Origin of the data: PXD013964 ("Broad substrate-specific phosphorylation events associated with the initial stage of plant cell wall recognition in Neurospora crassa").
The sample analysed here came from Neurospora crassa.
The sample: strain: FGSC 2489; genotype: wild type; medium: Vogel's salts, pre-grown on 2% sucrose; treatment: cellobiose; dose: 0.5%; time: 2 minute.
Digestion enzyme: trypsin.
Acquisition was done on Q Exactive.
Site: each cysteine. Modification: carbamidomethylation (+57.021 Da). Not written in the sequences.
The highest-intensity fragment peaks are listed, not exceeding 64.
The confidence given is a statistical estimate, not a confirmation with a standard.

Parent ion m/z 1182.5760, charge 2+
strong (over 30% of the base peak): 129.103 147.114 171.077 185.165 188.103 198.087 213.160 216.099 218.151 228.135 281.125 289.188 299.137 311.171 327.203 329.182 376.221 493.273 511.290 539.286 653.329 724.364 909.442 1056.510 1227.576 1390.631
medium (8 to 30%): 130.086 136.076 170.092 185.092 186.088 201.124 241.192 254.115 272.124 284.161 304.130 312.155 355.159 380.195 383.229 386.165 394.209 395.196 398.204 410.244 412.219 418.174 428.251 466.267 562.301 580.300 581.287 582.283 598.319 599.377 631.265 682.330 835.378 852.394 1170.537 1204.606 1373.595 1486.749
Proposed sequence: VLNTTSTSGIYGNFGQANYSAAK
Probability: 99%
Molecular formula: C103H158N28O36
Error: -0.8 ppm
Backbone bonds with an ion: 14 of 22
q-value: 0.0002
Neutral mass: 2363.137 Da
Peak labels: 909.44 y9, 216.10 internal-NT, 213.16 b2, 376.22 y4, 1390.63 y13, 724.36 y7, 185.17 a2, 1227.58 y12, 653.33 y6, 327.20 b3, 147.11 y1, 218.15 y2, 198.09 internal-NT-H2O, 539.29 y5, 289.19 y3, 311.17 internal-LNT-H2O, 129.10 y1-H2O, 511.29 b5-H2O, 228.14 internal-LN, 1056.51 y10, 329.18 internal-LNT, 188.10 internal-NT-CO, 428.25 b4, 130.09 y1-NH3, 201.12 y2-NH3, 136.08 immonium Y, 410.24 b4-H2O, 598.32 b6-H2O, 1373.60 y13-NH3, 186.09 internal-GQ